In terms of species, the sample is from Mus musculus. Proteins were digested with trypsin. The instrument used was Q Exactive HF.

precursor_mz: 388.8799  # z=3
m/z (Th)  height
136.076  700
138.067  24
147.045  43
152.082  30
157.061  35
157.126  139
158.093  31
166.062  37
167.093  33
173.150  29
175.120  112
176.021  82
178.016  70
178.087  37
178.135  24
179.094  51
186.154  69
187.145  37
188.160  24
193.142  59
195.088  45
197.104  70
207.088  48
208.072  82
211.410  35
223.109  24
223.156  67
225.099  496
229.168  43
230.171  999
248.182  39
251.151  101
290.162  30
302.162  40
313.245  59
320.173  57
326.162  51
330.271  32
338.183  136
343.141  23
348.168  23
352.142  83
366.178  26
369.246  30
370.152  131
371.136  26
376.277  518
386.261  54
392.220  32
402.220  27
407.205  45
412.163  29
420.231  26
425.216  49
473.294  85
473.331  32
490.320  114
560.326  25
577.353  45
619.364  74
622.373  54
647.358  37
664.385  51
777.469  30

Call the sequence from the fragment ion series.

The precursor ion at m/z 388.8799 carries charge 3+, so its neutral mass is 1163.618 Da.

Reading from the C-terminal end, the y series starts at water plus a proton (19.018):
y1 376.277: +357.259 = K(+229.16)
y2 490.320: +114.043 = N
y3 577.353: +87.033 = S
y4 664.385: +87.032 = S
y5 777.469: +113.084 = L/I
Remainder from the last y ion to MH+: 387.16 = an unassigned stretch

Reading, N- to C-terminus: <gap 387.16>LSSNK[TMT6plex] (unresolved stretches are given as masses). Mass does not tell L from I, so L stands for either.

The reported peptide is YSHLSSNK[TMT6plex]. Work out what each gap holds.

YSH accounts for the 387.16 gap (calc. 387.154).
Calculated mass 1163.614 Da; observed 1163.618 Da.

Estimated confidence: confident, 99%
Ions assigned: 376.277 y1; 490.320 y2; 577.353 y3; 664.385 y4; 777.469 y5; 473.294 y2-NH3; 560.326 y3-NH3; 647.358 y4-NH3; 370.152 b3-H2O; 223.109 a2; 320.173 internal SHL-H2O; 338.183 internal SHL; 425.216 internal SHLS; 136.076 immonium Y; 230.171 intact tag